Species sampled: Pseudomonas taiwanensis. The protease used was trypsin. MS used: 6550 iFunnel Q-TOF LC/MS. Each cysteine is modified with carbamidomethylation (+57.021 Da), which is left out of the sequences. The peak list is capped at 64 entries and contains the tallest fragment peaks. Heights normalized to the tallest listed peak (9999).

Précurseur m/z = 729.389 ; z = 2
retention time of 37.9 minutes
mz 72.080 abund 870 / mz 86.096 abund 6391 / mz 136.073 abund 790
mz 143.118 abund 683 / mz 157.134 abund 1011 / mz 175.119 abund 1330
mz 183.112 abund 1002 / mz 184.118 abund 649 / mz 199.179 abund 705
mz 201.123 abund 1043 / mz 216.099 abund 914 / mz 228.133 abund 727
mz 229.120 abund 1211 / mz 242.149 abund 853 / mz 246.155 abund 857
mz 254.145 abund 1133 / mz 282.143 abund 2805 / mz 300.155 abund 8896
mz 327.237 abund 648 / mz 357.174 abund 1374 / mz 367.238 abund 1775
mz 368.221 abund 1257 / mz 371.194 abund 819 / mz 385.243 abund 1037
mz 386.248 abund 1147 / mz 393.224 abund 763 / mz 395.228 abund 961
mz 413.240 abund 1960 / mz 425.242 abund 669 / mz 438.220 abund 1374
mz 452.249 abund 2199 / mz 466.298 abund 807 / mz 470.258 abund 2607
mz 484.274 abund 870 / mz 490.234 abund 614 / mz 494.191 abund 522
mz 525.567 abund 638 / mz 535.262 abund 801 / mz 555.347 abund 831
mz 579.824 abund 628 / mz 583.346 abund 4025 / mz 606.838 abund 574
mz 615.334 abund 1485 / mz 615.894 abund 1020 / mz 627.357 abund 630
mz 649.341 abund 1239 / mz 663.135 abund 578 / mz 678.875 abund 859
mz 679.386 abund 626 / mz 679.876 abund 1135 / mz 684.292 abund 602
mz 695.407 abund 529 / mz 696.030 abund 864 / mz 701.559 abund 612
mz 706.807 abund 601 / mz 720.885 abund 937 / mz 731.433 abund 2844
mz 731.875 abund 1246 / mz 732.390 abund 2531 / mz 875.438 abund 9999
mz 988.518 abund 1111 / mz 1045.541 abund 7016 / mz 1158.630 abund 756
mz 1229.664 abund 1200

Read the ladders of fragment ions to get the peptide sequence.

Precursor (2+) at m/z 729.389: neutral mass 1456.763 Da.

Reading the y ions from the C-terminus, with water plus a proton (19.018) as the start:
y1 175.119: +156.101 = R
y2 246.155: +71.036 = A
y3 393.224: +147.069 = F
y5 649.341: +256.117 = perhaps Q + Q
y7 875.438: +226.097 = tentatively E + P, order unknown
y8 988.518: +113.080 = L/I
y9 1045.541: +57.023 = G
y10 1158.630: +113.089 = L/I
y11 1229.664: +71.034 = A
Mass difference, last y ion to MH+: 228.11 = tentatively D + L/I, or E + V, or M + P, order unknown

b series, N-terminal end first, starting from the mass of a proton (1.007):
b2 229.120: +228.113 = tentatively D + L/I, or E + V, or M + P, order unknown
b3 300.155: +71.035 = A
b4 413.240: +113.085 = L/I
b5 470.258: +57.018 = G
b6 583.346: +113.088 = L/I

That gives (228.113 Da)ALGL(226.097 Da)(256.117 Da)FAR; these steps do not settle the rest. Each L may be isoleucine.

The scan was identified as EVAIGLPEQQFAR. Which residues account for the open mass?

- EV: calculated 228.111, observed 228.113
- PE: calculated 226.095, observed 226.097
- QQ: calculated 256.117, observed 256.117
Total: 1456.767 Da calculated, 1456.763 Da from the precursor.

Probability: 0.99
Fragment matches:
175.119,y1
246.155,y2
393.224,y3
649.341,y5
875.438,y7
438.220,y7++
988.518,y8
1045.541,y9
1158.630,y10
579.824,y10++
1229.664,y11
615.334,y11++
229.120,b2
300.155,b3
413.240,b4
470.258,b5
583.346,b6
282.143,b3-H2O
395.228,b4-H2O
452.249,b5-H2O
201.123,a2
385.243,a4
555.347,a6
720.885,precursor-NH3++
242.149,internal AIG
72.080,V immonium
86.096,L/I immonium